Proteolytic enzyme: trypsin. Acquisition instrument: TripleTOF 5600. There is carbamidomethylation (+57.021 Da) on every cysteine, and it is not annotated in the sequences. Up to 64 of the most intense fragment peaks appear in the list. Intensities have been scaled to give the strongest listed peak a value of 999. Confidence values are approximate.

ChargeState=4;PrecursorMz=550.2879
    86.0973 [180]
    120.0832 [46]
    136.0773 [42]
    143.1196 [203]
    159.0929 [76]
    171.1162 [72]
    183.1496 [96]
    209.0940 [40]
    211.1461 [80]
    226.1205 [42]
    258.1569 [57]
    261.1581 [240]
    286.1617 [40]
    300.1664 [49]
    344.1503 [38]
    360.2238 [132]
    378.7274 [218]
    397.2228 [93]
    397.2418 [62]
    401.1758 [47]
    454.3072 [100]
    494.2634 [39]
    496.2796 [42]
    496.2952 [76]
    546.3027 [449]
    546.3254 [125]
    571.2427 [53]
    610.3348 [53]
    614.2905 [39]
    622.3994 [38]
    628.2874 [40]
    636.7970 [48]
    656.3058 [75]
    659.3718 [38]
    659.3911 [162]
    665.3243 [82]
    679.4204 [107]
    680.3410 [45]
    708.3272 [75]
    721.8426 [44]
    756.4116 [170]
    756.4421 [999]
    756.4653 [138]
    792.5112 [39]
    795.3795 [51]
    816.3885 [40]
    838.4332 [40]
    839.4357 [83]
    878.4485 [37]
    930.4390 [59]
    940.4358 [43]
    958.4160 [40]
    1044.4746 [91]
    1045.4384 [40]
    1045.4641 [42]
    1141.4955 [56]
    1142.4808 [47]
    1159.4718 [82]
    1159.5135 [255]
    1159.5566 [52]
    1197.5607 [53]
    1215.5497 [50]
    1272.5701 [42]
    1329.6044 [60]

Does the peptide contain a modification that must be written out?
No, there is none to report.

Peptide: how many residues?
19 residues.

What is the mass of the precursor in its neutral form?
Neutral mass: 2197.122 Da; formula: (m/z − 1.00728) × 4.

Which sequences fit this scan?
{"AVDDLNLHSYSNLPIWVNK": "99%"}

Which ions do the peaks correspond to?
86.0973 (L/I immonium), 136.0773 (Y immonium), 143.1196 (a2), 159.0929 (W immonium), 171.1162 (b2), 183.1496 (internal LP-CO), 211.1461 (internal LP), 261.1581 (y2), 360.2238 (y3), 378.7274 (y6²⁺), 397.2228 (internal PIW), 496.2952 (internal PIWV), 546.3027 (y4), 610.3348 (internal PIWVN), 628.2874 (b6), 656.3058 (b12-H2O²⁺), 659.3911 (y5), 721.8426 (b13²⁺), 756.4421 (y6), 878.4485 (b8), 1197.5607 (b11-H2O), 1215.5497 (b11), 1329.6044 (b12)

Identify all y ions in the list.
y2, y3, y4, y5 and y6.

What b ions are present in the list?
b2, b6, b8, b11, b12 and b13.

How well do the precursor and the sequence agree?
theoretical_mz=550.2865; error=+2.6 ppm.